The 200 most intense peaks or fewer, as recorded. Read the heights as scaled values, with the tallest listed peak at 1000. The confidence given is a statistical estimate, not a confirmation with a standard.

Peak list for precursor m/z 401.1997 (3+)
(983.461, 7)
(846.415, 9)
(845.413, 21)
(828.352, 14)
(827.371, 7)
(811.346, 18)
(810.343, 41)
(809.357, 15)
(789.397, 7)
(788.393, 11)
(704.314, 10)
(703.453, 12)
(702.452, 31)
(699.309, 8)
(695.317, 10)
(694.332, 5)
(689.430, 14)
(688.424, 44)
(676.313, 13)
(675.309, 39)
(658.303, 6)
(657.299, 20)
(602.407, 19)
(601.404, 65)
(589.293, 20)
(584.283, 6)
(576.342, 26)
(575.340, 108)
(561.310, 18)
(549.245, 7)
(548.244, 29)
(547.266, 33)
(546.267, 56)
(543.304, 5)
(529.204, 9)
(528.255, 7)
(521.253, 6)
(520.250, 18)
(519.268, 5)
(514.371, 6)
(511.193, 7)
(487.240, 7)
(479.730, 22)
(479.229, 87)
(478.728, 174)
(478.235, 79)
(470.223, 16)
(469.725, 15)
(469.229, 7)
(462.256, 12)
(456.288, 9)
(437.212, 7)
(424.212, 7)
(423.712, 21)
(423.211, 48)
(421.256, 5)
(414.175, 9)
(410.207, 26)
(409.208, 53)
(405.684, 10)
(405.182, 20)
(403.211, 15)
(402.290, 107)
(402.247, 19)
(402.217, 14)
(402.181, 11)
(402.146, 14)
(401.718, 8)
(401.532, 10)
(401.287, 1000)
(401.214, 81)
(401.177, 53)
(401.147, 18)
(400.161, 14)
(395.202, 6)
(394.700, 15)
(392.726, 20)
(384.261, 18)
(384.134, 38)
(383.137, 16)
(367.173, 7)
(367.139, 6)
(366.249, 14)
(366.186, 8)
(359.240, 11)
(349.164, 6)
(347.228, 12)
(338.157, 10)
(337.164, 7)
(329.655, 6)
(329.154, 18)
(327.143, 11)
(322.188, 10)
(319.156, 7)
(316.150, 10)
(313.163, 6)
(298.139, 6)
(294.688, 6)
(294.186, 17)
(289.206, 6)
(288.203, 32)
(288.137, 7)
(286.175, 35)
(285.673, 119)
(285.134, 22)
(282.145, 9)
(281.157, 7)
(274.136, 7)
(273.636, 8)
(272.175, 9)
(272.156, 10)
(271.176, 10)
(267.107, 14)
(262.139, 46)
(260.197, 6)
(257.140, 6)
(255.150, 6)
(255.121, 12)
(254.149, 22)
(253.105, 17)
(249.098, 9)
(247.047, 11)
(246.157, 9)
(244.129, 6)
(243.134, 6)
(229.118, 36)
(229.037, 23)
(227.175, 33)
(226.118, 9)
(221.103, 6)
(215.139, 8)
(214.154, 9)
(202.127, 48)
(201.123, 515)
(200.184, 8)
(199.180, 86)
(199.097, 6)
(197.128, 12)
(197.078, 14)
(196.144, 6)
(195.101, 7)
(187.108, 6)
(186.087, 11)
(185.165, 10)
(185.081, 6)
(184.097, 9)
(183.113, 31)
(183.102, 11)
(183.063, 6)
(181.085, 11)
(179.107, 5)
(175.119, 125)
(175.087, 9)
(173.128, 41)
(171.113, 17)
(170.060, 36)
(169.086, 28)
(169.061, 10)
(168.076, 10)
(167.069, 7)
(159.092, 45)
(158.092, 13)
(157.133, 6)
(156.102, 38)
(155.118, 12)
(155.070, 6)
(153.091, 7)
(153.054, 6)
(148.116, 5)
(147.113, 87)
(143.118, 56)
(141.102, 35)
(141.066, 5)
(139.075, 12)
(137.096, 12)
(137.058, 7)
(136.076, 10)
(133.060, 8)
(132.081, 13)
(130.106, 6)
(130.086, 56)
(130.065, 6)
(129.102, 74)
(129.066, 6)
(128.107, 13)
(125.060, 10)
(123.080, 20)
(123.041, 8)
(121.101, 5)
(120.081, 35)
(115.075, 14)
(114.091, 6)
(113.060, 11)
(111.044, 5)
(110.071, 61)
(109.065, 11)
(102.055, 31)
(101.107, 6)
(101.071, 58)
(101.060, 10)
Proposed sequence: DIQGLEHFDK [99%]
Theoretical neutral mass: 1200.5775 Da; Order not shown by the fragments: D1-I2
Identified fragments:
ion	m/z
y1	147.113
y2	262.139
y3	409.208
y4	546.267
y4^2	273.636
y5	675.309
y5^2	338.157
y6	788.393
y6^2	394.700
y7	845.413
y7^2	423.211
y8^2	487.240
b2	229.118
y1-18	129.102
y1-17	130.086
y2-18	244.129
y4-18	528.255
y5-18	657.299
y5-18^2	329.154
y8-18^2	478.235
y8-17^2	478.728
a2	201.123
internal-GL-28	143.118
internal-QG-28	158.092
internal-GL	171.113
internal-QG	186.087
internal-LE-28	215.139
internal-LE	243.134
internal-EH-18	249.098
internal-HF-28	257.140
internal-EH	267.107
internal-HF	285.134
internal-HFD	400.161
internal-EHF	414.175
internal-GLEH	437.212
internal-EHFD	529.204
imm(Q)	101.071
imm(K)	101.107
imm(E)	102.055
imm(H)	110.071
imm(F)	120.081
y1-18+i	130.106
y1+i	148.116
a2+i	202.127
y5-18^2+i	329.655
y6^2+i	395.202
y3+i	410.207
y7^2+i	423.712
y7^2+2i	424.212
y8-17^2+i	479.229
y8-17^2+2i	479.730
y4+i	547.266
y5-18+i	658.303
y5+i	676.313
y6+i	789.397
y7+i	846.415

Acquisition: The proteins were cleaved with trypsin. Acquired on Orbitrap Exploris 480 with HCD.